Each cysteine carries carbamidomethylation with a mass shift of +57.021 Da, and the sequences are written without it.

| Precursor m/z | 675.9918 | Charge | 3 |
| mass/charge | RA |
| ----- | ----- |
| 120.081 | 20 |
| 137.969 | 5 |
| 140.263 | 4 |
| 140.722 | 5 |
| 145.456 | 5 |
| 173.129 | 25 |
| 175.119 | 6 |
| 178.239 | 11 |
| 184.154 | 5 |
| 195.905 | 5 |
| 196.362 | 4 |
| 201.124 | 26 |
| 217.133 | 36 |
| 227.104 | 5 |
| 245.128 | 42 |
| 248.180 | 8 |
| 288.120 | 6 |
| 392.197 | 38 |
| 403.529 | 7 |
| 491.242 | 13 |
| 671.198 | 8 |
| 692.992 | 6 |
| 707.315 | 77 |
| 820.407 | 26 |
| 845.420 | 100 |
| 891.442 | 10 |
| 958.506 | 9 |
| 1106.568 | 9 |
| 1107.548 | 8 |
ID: SLITPEMFSEAISEAMNR
Reliability: 90%
Molecular formula: C86H140N22O30S2
Calculated mass: 2024.9547 Da
Mass error: -0.6 ppm
Share of listed intensity explained: 39%
Source protein: Ubiquitin-like protein 7 (LOC113503372, A0A7E5WJV0)
Organism: Trichoplusia ni
Measured neutral mass: 2024.954 Da
Residues whose order the peaks leave open: S1-L2, I3-E10, S13-E14, A15-N17
Annotated peaks:
- F immonium, 120.081
- a2+, 173.129
- y1+, 175.119
- b2+, 201.124
- internal SEA, 288.120
- y4+, 491.242
- y6+, 707.315
- y7+, 820.407
- y8+, 891.442

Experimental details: Species listed for the study: Spodoptera frugiperda and Trichoplusia ni. Sample conditions: strain: High Five; material: cells; extract: tryptic peptides, high pH reversed-phase prefractionated; method: MaxQuant Andromeda peak list, HCD FTMS. enzyme=trypsin. Note that fragments of known charge are reported as if singly charged.